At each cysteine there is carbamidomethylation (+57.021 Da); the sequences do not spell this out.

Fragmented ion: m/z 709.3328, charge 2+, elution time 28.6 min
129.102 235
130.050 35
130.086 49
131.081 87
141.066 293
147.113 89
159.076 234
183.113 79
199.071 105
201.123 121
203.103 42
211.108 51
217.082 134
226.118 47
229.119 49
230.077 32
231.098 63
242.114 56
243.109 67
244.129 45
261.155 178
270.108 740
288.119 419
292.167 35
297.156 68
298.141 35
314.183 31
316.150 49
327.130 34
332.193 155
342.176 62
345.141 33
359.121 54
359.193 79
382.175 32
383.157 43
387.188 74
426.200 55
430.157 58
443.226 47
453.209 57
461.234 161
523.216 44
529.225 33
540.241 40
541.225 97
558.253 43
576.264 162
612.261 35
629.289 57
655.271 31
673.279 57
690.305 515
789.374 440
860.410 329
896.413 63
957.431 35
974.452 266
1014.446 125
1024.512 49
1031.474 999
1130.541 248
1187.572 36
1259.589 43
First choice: ASEVGNAVNDEANK, 0.99
PTMs: none
Theoretical neutral mass: 1416.6481 Da
Precursor mass error: +2.1 ppm
Bond coverage: 12 of 13
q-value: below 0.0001
Taxon: Trichoplusia ni
Measured neutral mass: 1416.651 Da
Stretches of unproven order: A1-S2
Annotation:
y1-H2O	129.102
y1-NH3	130.086
a2	131.081
b2-H2O	141.066
y1	147.113
b2	159.076
int SE-H2O	199.071
int EV-CO	201.123
int EV-H2O	211.108
int SE	217.082
int EV	229.119
int ND	230.077
int GNA	243.109
y2-NH3	244.129
y2	261.155
b3-H2O	270.108
b3	288.119
int SEV-H2O	298.141
y3-H2O	314.183
int SEV	316.150
y3	332.193
int VGNA	342.176
int NDE	359.121
a4	359.193
b4	387.188
b5-H2O	426.200
int NDEA	430.157
y4-H2O	443.226
y4	461.234
b6-H2O	540.241
b6-NH3	541.225
b6	558.253
y5	576.264
b7-NH3	612.261
b7	629.289
y6-NH3	673.279
y6	690.305
y7	789.374
y8	860.410
b10	957.431
y9	974.452
y10-NH3	1014.446
y10	1031.474
y11	1130.541
y12	1259.589

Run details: Taxon: Trichoplusia ni. Conditions of this sample: strain: High Five cells; material: purified recombinant human UBR4/KCMF1/CALM1 complex with copurified insect proteins; extract: HisTrap affinity and size-exclusion purification. Cleaved with trypsin. The peptide ions were fragmented by HCD; the mass spectrometer was Orbitrap Exploris 480.